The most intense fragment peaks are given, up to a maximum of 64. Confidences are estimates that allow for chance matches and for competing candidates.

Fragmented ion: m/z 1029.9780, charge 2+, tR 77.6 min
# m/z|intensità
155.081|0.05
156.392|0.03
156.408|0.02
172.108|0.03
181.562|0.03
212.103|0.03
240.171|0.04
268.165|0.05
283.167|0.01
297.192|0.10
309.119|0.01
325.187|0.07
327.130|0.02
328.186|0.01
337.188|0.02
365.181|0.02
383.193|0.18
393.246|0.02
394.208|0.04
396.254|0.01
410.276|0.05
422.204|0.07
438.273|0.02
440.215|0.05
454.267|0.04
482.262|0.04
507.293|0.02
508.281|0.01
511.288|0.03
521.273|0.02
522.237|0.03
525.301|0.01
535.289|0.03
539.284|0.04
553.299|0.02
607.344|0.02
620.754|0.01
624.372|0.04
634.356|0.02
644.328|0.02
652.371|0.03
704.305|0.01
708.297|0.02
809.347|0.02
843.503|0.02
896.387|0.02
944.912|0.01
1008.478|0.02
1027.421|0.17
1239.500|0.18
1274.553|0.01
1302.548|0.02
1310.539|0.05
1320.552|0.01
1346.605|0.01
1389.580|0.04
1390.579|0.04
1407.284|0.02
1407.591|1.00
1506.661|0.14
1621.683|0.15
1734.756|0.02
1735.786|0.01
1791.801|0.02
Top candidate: IGPGIDVPAPDMSTGEREMS
Confidence in the match: secure
PTMs: none | Matched intensity: 79% | Bond coverage: 12 of 19 | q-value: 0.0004 | From protein: Glutamate dehydrogenase 1, mitochondrial (GLUD1, P00367) | Residues: 215-234 | Taxon: Homo sapiens | Measured neutral mass: 2057.941 Da | Stretches of unproven order: I1-P3, P10-D11, G15-E16, R17-S20
Explained peaks: internal-GP at 155.081; internal-GPG at 212.103; a3+ at 240.171; b3+ at 268.165; a4+ at 297.192; b4+ at 325.187; internal-IDV at 328.186; internal-PGID at 383.193; a5+ at 410.276; b5+ at 438.273; internal-PGIDV at 482.262; y4+ at 522.237; a6+ at 525.301; b6-H2O+ at 535.289; b6+ at 553.299; a7+ at 624.372; b7-H2O+ at 634.356; b7+ at 652.371; y13++ at 704.305; y6+ at 708.297; y7+ at 809.347; y8+ at 896.387; y9+ at 1027.421; y11+ at 1239.500; y12+ at 1310.539; y13-H2O+ at 1389.580; y13-NH3+ at 1390.579; y13+ at 1407.591; y14+ at 1506.661; y15+ at 1621.683; y16+ at 1734.756; y17+ at 1791.801

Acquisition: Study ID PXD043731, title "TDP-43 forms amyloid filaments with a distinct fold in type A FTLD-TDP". The sample under study is from Homo sapiens. The study determines cryo-EM structures of assembled TDP-43 filaments from prefrontal cortex of individuals with type A FTLD-TDP. Mass spectrometry of the sarkosyl-insoluble, pronase-treated filament fraction was used to identify post-translational modifications of assembled TDP-43. The two runs are STAGE-tip fractions of chymotryptic digests; there is no control group. Protein digestion was performed with chymotrypsin. For these measurements the instrument was Orbitrap Eclipse and fragmentation was done by HCD.